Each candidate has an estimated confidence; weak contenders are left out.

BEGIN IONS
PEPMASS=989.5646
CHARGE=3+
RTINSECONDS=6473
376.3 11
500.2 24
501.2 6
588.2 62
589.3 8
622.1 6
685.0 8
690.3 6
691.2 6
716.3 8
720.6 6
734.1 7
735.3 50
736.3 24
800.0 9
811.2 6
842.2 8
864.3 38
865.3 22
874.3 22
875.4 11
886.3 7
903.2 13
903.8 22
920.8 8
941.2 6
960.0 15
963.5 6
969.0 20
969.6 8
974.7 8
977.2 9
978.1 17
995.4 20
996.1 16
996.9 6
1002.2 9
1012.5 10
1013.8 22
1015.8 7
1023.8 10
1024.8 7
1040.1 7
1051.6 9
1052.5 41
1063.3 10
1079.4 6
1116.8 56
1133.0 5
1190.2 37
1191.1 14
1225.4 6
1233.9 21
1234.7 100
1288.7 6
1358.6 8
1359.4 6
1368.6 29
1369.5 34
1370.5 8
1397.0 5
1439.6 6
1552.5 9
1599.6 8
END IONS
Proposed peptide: [+229.1629]-GC[+57.0215]VGLSAPQLGVPLQVLALEFPDK[+229.1629] [0.90]
Modified residues: a TMT 6/10/11-plex tag on the N-terminus, carbamidomethylation on C2 and a TMT 6/10/11-plex tag on K24
Formula: C130[13C]8H226N30[15N]2O37S
Calculated monoisotopic mass: 2965.6716 Da
Error: +0.1 ppm
Share of listed intensity explained: 48%
Cleavages seen: 10 of 23
From protein: Peptide deformylase, mitochondrial (Pdf, S4R2K0)
Position in protein: 95-118
Residues the ladder does not order: G1-L5, S6-A7, P8-V12, P13-V16, P22-D23
What each peak is:
- y3, 588.2
- b20^2, 1116.8
- y4, 735.3
- b19^2, 1052.5
- y5, 864.3
- b21^2, 1190.2
- b12, 1368.6
- y4 iso1, 736.3
- b7, 874.3
- b16^2, 903.8
- y5 iso1, 865.3
- b18^2, 995.4
- b17^2, 960.0
- y1, 376.3
- b7 iso1, 875.4
- y12^2, 800.0
- b5, 716.3
- y3 iso1, 589.3
- b12^2, 685.0

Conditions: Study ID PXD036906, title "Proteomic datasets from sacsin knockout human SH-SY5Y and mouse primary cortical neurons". Species sampled: Mus musculus. Digestion was done with trypsin. Fragment ions were generated by CID. Low-resolution MS/MS; allow 0.5 m/z on fragment masses.